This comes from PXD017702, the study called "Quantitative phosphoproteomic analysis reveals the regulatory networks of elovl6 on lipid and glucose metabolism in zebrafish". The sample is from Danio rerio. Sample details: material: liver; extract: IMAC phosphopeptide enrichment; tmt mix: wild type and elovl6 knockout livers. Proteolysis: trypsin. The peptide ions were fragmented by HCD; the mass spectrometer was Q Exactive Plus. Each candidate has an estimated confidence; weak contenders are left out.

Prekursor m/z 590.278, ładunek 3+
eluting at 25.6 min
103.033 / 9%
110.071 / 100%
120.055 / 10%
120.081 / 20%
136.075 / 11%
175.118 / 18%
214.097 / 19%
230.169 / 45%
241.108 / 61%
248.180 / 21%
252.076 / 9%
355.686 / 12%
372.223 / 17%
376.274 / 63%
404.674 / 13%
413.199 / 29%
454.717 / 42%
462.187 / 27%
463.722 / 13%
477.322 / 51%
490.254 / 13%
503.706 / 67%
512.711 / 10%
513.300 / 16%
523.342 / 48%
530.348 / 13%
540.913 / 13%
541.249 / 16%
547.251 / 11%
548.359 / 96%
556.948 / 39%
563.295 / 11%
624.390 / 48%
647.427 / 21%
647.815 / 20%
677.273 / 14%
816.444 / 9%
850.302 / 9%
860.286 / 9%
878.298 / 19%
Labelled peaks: y_1 (376.274), y_2 (477.322), y_3 (548.359), y_4 (647.427), y_3-H2O (530.348), b_5-H3PO4²⁺ (404.674), b_6-H3PO4²⁺ (462.187), b_7-H3PO4²⁺ (512.711), cleaved tag (230.169)
Hits: {"(ac)-S(ph)DS(ph)GK(tmt)DTVATK(tmt)": "98%"}
Bonds covered: 4 of 10; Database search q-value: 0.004; From protein: High mobility group protein HMG-I/HMG-Y (hmga1a, Q6NV11); Residues: 2-12; Protein's organism: Danio rerio; Neutral mass: 1767.812 Da; Order not fixed by the main ion series: S1-T7